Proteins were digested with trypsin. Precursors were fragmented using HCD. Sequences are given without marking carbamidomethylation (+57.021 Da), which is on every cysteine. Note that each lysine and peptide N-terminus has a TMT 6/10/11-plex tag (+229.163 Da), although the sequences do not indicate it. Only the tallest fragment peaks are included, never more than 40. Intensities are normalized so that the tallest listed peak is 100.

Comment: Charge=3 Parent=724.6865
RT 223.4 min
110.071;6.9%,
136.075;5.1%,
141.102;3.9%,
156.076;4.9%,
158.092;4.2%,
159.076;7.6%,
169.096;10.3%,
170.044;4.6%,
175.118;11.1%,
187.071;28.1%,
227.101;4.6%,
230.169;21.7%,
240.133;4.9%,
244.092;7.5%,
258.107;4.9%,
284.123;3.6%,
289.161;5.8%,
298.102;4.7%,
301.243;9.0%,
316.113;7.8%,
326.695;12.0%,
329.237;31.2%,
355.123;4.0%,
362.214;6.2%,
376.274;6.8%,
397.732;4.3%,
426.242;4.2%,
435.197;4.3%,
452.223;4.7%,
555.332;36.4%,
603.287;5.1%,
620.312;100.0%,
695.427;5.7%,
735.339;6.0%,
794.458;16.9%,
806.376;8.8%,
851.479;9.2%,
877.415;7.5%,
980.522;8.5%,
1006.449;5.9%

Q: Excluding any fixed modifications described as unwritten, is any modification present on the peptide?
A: Modifications to report: none.

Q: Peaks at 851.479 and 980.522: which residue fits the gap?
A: The interval measures 129.043 and matches glutamate (E), residue mass 129.043.

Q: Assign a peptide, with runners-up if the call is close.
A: VPEPAAGEGEEAADPAYGGR (prob. 0.99)

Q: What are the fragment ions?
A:
- y(6), 620.31
- b(3), 555.33
- b(1), 329.24
- int(GE), 187.07
- whole tag, 230.17
- b(6), 794.46
- y(1), 175.12
- int(PA), 169.10
- b(7), 851.48
- a(1), 301.24
- y(8), 806.38
- b(8), 980.52
- int(EGE), 316.11
- int(GE-CO), 159.08
- y(9), 877.42
- int(GEG), 244.09
- y(7), 735.34
- y(10), 1006.45
- y(3), 289.16
- Imm-Y, 136.08
- y(6)-NH3, 603.29
- int(PAA), 240.13
- int(AGE), 258.11
- int(EGE-H2O), 298.10
- y(4), 452.22
- int(PE), 227.10
- y(4)-NH3, 435.20
- y(1)-NH3, 158.09
- int(PA-CO), 141.10
- int(ADP), 284.12